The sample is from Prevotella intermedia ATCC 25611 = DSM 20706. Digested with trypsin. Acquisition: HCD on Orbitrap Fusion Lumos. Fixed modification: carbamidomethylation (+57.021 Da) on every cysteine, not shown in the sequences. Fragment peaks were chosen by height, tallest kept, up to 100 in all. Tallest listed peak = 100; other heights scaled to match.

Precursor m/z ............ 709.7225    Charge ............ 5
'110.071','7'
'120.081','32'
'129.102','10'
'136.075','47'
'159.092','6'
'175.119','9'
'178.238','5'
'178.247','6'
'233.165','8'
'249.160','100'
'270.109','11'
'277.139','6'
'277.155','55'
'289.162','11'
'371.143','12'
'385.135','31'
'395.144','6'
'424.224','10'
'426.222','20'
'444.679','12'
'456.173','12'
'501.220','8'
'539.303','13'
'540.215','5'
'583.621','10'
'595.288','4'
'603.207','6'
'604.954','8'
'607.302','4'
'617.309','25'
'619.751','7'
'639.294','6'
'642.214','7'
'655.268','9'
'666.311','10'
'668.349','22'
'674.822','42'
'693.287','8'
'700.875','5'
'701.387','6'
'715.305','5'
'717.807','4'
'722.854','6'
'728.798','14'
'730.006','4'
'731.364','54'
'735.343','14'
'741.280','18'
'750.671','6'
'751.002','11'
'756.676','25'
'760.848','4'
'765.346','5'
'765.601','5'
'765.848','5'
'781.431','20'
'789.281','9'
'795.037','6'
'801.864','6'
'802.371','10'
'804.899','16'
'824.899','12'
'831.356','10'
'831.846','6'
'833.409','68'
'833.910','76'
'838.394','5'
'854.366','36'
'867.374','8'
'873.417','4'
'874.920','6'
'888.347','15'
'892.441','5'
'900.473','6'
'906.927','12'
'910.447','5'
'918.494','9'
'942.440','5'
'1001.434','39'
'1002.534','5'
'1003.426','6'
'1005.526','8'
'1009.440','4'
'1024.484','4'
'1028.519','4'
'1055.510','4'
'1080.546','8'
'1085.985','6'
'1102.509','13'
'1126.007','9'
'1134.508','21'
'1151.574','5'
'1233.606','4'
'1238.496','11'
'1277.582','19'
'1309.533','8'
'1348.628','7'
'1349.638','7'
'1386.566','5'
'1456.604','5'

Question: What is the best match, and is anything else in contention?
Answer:
1. YIFPSCCHVIPGDDAM[+15.9949]GFIDNNSHIEIHNR, 0.99

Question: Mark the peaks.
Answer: 175.119 = y1 +R; 289.162 = y2 +N; 426.222 = y3 +H; 539.303 = y4 +I; 668.349 = y5 +E; 781.431 = y6 +I; 918.494 = y7 +H; 1005.526 = y8 +S; 1233.606 = y10 +NN; 617.309 = y10²⁺; 1348.628 = y11 +D; 674.822 = y11²⁺; 731.364 = y12²⁺ +I; 804.899 = y13²⁺ +F; 833.409 = y14²⁺ +G; 906.927 = y15²⁺ +M[+15.9949]; 604.954 = y15³⁺; 942.440 = y16²⁺ +A; 1085.985 = y19²⁺ +GDD; 1134.508 = y20²⁺ +P; 756.676 = y20³⁺; 277.155 = b2 +YI; 424.224 = b3 +F; 1277.582 = b10; 639.294 = b10²⁺; 831.356 = b14²⁺; 900.473 = y7-H2O; 666.311 = y11-NH3²⁺; 722.854 = y12-NH3²⁺; 824.899 = y14-NH3²⁺; 910.447 = y16-CH4SO²⁺; 1102.509 = y20-CH4SO²⁺; 249.160 = a2; 270.109 = PGD internal; 385.135 = PGDD internal; 456.173 = PGDDA internal; 603.207 = PGDDAM[+15.9949] internal; 642.214 = PSCCH internal; 741.280 = PSCCHV internal; 110.071 = immonium H; 120.081 = immonium F; 136.075 = immonium Y; 833.910 = y14²⁺ M+1; 1349.638 = y11 M+1

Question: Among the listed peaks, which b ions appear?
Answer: b2, b3, b10 and b14.

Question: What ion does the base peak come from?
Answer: At m/z 249.160: a2, corresponding to the first 2 residues (YI), charge 1+, minus CO.

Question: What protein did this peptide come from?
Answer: GTP diphosphokinase (PIOMA14_I_1823, A0A0S3ULK0), residues 635 to 664; number of other genes with the same peptide: 1.

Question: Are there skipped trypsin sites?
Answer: No, none.